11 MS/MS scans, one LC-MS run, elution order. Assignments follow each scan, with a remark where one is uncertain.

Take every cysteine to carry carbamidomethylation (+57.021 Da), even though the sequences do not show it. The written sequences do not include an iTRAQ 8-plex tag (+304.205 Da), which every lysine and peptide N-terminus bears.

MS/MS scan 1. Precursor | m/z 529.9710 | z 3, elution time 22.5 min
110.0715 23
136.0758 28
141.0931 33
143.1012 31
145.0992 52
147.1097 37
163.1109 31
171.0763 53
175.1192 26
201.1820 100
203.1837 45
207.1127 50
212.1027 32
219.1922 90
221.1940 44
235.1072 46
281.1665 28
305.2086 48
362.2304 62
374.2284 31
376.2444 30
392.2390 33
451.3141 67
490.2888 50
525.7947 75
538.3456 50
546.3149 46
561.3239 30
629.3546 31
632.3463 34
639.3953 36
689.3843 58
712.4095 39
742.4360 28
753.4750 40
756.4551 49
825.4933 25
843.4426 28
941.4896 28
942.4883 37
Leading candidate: ANAQLM[Oxidation]TSK, 99%
Identified fragments: 451.3141 is y1; 689.3843 is b4; 490.2888 is b2; 538.3456 is y2; 305.2086 is intact tag; 639.3953 is y3; 561.3239 is b3; 376.2444 is b1

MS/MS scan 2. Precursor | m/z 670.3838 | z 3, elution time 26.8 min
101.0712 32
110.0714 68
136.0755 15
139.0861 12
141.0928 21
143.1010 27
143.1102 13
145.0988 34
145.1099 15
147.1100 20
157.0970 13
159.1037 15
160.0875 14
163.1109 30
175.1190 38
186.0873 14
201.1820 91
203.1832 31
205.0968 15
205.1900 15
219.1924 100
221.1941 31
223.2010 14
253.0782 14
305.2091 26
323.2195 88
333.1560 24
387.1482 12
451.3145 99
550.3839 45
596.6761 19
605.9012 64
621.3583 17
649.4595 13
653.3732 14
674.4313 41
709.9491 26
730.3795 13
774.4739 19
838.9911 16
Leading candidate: FGQEEAHGSLVVK, 90%
Identified fragments: 451.3145 is y1; 110.0714 is immonium H; 550.3839 is y2; 101.0712 is immonium Q; 730.3795 is b11²⁺; 649.4595 is y3

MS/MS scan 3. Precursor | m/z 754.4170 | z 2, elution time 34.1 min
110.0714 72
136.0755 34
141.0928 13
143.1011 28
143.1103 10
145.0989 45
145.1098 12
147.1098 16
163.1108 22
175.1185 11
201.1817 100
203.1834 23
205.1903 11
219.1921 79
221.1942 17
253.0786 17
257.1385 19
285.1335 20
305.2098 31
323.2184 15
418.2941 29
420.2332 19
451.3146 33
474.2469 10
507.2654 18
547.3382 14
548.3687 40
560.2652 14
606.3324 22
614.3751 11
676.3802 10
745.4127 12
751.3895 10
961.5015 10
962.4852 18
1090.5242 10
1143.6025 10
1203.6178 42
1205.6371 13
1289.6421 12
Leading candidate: LEESMYK, 99%
Identified fragments: 136.0755 is immonium Y; 451.3146 is y1; 305.2098 is intact tag; 418.2941 is b1; 547.3382 is b2; 745.4127 is y3; 614.3751 is y2; 676.3802 is b3; 1090.5242 is y6; 961.5015 is y5

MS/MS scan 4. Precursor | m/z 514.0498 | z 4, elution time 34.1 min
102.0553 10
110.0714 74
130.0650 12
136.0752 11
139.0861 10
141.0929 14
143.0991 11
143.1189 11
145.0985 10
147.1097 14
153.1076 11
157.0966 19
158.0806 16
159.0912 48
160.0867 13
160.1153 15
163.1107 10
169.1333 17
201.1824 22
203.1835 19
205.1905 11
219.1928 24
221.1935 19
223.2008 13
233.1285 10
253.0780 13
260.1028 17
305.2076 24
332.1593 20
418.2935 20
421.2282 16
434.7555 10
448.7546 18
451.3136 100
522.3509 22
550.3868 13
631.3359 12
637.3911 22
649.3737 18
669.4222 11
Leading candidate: LHGFHVHELEVK, 90%
Identified fragments: 451.3136 is y1; 110.0714 is immonium H; 418.2935 is b1; 448.7546 is b5²⁺; 421.2282 is b8³⁺; 550.3868 is y2; 631.3359 is b8²⁺; 102.0553 is immonium E

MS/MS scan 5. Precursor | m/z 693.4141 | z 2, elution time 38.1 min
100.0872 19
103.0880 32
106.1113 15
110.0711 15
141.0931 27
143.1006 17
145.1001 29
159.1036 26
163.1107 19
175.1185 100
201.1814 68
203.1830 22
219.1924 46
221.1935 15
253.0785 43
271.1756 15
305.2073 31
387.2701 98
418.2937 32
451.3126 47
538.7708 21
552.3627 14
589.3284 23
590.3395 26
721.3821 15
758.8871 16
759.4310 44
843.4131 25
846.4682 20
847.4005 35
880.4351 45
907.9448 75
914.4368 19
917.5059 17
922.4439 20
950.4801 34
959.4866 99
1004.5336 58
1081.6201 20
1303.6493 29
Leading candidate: IGDMITK, 90%
Identified fragments: 451.3126 is y1; 418.2937 is b1; 590.3395 is b3; 917.5059 is b6-H2O; 721.3821 is b4; 552.3627 is y2

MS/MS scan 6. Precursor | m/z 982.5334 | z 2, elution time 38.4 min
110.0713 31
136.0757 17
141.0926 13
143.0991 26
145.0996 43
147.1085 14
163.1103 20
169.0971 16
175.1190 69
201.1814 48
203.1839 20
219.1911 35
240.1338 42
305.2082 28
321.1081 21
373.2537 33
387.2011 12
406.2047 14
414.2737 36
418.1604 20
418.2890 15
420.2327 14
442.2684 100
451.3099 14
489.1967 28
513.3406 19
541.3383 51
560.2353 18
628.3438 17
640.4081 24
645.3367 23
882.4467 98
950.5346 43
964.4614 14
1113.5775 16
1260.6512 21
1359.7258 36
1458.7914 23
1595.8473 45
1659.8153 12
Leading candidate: HVVFGTVVEGM[Oxidation]DVVR, 90%
Identified fragments: 442.2684 is b1; 175.1190 is y1; 541.3383 is b2; 950.5346 is precursor-CH4SO²⁺; 414.2737 is a1; 1359.7258 is y13-CH4SO; 373.2537 is y3; 110.0713 is immonium H; 640.4081 is b3; 1458.7914 is b11-H2O; 1260.6512 is y12-CH4SO; 513.3406 is a2; 628.3438 is y6-CH4SO

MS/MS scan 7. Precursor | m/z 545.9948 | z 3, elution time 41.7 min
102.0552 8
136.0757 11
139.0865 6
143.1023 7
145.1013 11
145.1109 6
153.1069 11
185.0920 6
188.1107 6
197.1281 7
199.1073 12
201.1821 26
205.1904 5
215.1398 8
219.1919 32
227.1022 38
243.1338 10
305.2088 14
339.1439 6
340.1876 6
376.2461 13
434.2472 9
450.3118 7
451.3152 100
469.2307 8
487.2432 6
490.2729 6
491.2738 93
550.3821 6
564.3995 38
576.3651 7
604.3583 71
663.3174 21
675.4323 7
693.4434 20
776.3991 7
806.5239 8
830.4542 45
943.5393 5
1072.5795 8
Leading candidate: ADIPEIEIK, 99%
Identified fragments: 451.3152 is y1; 491.2738 is b2; 604.3583 is b3; 830.4542 is b5; 564.3995 is y2; 227.1022 is internal-PE; 693.4434 is y3; 305.2088 is intact tag; 376.2461 is b1; 199.1073 is internal-PE-CO; 243.1338 is internal-EI; 215.1398 is internal-EI-CO; 806.5239 is y4; 1072.5795 is b7; 469.2307 is internal-PEIE; 102.0552 is immonium E; 576.3651 is a3; 675.4323 is y3-H2O; 340.1876 is internal-IPE; 943.5393 is b6

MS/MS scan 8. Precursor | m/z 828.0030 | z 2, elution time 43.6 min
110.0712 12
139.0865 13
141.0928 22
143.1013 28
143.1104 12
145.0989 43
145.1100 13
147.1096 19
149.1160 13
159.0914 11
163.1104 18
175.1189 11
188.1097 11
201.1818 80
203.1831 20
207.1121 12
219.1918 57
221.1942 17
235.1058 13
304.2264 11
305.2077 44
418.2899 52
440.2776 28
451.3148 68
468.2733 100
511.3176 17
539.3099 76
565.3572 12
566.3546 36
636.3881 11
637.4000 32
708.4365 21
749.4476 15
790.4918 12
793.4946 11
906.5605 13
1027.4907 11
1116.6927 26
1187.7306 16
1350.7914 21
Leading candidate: YAPIINLDK, 99%
Identified fragments: 468.2733 is b1; 539.3099 is b2; 451.3148 is y1; 566.3546 is y2; 440.2776 is a1; 1116.6927 is y7; 511.3176 is a2; 1187.7306 is y8; 749.4476 is b4; 906.5605 is y5

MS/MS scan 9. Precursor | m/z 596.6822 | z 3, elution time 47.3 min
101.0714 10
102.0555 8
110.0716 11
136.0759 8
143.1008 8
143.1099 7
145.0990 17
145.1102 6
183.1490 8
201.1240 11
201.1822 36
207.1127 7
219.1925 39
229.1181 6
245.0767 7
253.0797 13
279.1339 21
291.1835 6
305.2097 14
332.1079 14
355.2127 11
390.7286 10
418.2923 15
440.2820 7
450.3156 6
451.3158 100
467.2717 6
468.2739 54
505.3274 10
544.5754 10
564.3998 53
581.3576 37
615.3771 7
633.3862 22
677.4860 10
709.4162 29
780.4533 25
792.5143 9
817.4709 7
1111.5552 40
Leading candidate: YIQASEDLLK, 99%
Identified fragments: 451.3158 is y1; 468.2739 is b1; 564.3998 is y2; 1111.5552 is b7; 581.3576 is b2; 709.4162 is b3; 780.4533 is b4; 305.2097 is intact tag; 332.1079 is internal-SED; 201.1240 is internal-DL-CO; 101.0714 is immonium Q; 677.4860 is y3; 792.5143 is y4; 136.0759 is immonium Y; 102.0555 is immonium E; 245.0767 is internal-ED; 440.2820 is a1; 229.1181 is internal-DL

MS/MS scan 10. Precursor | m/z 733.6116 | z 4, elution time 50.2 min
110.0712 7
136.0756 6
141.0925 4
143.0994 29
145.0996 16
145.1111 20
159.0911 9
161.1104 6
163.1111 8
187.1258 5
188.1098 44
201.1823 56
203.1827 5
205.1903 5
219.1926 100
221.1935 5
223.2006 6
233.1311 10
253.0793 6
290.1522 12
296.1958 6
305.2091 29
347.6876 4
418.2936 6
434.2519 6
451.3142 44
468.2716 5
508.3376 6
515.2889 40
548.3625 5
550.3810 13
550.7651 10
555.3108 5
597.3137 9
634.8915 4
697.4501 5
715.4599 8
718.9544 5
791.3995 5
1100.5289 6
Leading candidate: YSITDGNDEGFFTIDDTGEVK, 60%
Identified fragments: 451.3142 is y1; 550.3810 is y2; 136.0756 is immonium Y; 468.2716 is b1; 555.3108 is b2

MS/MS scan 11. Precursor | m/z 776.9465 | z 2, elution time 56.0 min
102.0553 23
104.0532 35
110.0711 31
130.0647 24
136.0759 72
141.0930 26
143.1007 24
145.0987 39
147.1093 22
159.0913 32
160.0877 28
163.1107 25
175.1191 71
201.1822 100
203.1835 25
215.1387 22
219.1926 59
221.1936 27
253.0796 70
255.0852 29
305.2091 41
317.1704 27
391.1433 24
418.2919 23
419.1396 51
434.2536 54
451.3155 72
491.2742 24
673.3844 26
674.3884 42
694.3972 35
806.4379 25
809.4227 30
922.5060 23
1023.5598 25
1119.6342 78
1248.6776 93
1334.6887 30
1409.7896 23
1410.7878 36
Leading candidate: EGLMALQAFLR, 90%
Identified fragments: 1119.6342 is y10; 175.1191 is y1; 434.2536 is b1; 104.0532 is immonium M; 806.4379 is b5; 491.2742 is b2; 102.0553 is immonium E

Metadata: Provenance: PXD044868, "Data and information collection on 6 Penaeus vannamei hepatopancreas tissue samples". The sample was sourced from Penaeus vannamei. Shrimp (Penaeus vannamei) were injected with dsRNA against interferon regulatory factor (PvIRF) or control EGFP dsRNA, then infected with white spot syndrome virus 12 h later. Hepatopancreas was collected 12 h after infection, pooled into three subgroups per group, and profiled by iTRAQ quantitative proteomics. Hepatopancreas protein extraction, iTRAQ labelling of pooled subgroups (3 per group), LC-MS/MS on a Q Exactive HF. Sample details: material: hepatopancreas; treatment: white spot syndrome virus infection; time: 12 h post infection. Proteins were digested with trypsin. Instrument of acquisition: Q Exactive HF.